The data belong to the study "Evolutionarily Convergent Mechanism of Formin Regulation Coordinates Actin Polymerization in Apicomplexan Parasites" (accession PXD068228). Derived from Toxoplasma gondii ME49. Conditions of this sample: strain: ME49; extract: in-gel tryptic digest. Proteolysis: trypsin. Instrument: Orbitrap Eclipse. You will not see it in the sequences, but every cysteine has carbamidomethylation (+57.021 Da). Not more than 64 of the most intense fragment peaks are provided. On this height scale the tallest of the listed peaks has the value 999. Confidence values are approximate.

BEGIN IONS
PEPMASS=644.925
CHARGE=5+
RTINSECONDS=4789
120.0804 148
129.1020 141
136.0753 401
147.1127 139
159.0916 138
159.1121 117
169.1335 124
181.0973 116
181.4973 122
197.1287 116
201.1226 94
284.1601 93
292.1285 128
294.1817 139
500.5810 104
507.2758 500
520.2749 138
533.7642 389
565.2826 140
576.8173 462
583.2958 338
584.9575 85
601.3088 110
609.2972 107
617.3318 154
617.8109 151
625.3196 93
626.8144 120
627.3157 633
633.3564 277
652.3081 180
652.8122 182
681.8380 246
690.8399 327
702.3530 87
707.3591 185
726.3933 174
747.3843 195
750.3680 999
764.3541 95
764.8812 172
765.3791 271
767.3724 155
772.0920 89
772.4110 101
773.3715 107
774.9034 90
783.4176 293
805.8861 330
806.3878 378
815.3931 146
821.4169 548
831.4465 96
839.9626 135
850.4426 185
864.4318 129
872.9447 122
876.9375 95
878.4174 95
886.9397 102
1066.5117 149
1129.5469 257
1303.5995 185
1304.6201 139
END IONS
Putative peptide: KHLDQEVTDVSQLVEPVSSPHQTEGWFK
Est. probability: 90%
Modified residues: none
Chemical formula: C143H218N38O47
Monoisotopic mass: 3219.5837 Da
Backbone bonds with an ion: 12 of 27
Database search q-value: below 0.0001
From protein: Ubiquinol cytochrome c oxidoreductase, putative (TGME49_320220, A0A125YZC1)
Protein's organism: Toxoplasma gondii
Observed mass: 3219.589 Da
Residues the ladder does not order: K1-V7, T8-D9, V14-E15, P16-V17, P20-Q22, T23-W26
Annotated peaks: 120.08 [imm F], 129.10 [y_1-H2O], 147.11 [y_1], 159.09 [imm W], 169.13 [PV-CO internal], 197.13 [PV internal], 201.12 [VT internal], 284.16 [PVS internal], 294.18 [y_2], 500.58 [y_13+++], 533.76 [b_9++], 565.28 [y_9++], 583.30 [b_10++], 617.81 [b_11-H2O++], 626.81 [b_11++], 652.31 [y_11++], 652.81 [y_11++ 13C], 681.84 [b_12-H2O++], 690.84 [b_12++], 747.38 [b_13++], 750.37 [y_13++], 767.37 [y_6], 805.89 [y_14-H2O++], 806.39 [y_14-H2O++ 13C], 850.44 [b_7], 864.43 [y_15++], 1066.51 [b_9], 1129.55 [y_9], 1303.60 [y_11]